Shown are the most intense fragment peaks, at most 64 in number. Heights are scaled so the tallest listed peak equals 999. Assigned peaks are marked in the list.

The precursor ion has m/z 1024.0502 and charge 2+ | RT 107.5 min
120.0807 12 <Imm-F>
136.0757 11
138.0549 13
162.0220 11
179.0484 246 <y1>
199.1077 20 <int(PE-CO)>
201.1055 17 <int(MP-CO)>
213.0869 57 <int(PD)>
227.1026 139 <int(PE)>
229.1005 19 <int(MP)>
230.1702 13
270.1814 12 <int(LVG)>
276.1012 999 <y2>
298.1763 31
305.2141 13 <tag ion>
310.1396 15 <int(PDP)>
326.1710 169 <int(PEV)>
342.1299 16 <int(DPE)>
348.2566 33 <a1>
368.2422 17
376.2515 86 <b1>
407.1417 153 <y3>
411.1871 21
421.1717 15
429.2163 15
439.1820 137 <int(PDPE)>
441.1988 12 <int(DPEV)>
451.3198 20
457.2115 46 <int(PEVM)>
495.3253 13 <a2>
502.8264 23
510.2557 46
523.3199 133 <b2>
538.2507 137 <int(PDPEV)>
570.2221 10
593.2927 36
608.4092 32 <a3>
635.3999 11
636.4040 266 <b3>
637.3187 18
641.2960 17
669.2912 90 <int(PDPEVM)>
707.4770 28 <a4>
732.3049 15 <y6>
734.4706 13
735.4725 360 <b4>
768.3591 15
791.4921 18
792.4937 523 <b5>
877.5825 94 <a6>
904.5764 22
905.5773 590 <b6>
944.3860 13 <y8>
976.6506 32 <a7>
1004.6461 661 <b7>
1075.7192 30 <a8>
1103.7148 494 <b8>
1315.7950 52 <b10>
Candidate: [TMTpro]-AFLVGIVVPDPEVMPC[Carbamidomethyl]
ID confidence: 99%
Modified residues: a TMTpro tag on the N-terminus and carbamidomethylation on C16 | Molecular formula: C88[13C]7H152N18[15N]2O25S2 | Bond coverage: 12 of 15 | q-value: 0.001 | Protein match: Long-chain-fatty-acid--CoA ligase 6 (Acsl6, P33124) | Residues: 595-610 | Order not fixed by the main ion series: P9-D10, P11-V13

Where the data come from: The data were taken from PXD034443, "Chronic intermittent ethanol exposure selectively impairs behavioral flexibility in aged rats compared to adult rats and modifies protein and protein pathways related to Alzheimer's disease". The sample comes from Rattus norvegicus. Sample details: material: hippocampus; time: young adult (8 weeks old at start); tmt mix: ethanol gavage and water gavage rats; fraction: 12. The sample was digested using trypsin. What were the spectra measured on? Q Exactive HF.